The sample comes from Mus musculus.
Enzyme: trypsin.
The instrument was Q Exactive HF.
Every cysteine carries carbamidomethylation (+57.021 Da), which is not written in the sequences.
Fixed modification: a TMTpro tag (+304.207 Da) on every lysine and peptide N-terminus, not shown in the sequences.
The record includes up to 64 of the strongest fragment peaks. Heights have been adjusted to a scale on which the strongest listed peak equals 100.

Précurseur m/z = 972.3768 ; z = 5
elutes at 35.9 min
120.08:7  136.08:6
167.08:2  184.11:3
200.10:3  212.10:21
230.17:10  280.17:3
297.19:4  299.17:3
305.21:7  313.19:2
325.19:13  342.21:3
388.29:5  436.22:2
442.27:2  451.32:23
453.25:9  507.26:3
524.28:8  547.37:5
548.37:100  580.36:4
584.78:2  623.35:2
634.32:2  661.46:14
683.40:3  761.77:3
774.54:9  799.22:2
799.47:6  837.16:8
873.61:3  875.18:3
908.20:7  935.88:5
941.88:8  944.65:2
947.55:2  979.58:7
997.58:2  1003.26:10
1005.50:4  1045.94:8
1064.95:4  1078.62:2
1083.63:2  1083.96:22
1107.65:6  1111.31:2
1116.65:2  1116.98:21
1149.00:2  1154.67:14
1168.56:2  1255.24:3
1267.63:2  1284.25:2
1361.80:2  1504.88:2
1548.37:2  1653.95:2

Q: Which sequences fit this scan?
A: HLQLAIRNDEELNKLLGGVTIAQGGVLPNIQAVLLPK
Probability correct: 90%
Other possibilities: none close

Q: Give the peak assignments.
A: y2 at 548.37, y1 at 451.32, b25+++ at 1083.96, internal PN at 212.10, b26+++ at 1116.98, y3 at 661.46, b27+++ at 1154.67, internal LPN at 325.19, b22+++ at 1003.26, internal PNIQ at 453.25, y4 at 774.54, internal PNIQA at 524.28, b23+++ at 1045.94, b20+++ at 941.88, b16+++ at 837.16, b19+++ at 908.20, tag ion at 305.21, b21+++ at 979.58, b15+++ at 799.47, b24+++ at 1064.95, b16++ at 1255.24, b9++ at 683.40, y5 at 873.61, internal QAV at 299.17, internal PN-CO at 184.11, b3++ at 342.21, b14+++ at 761.77, b18+++ at 875.18, internal AQ at 200.10, internal PNIQAV at 623.35, b1 at 442.27, b19++ at 1361.80, internal QLA at 313.19, y6 at 944.65

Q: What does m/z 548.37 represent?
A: m/z 548.37: y2, the last 2 residues (PK), charge 1+.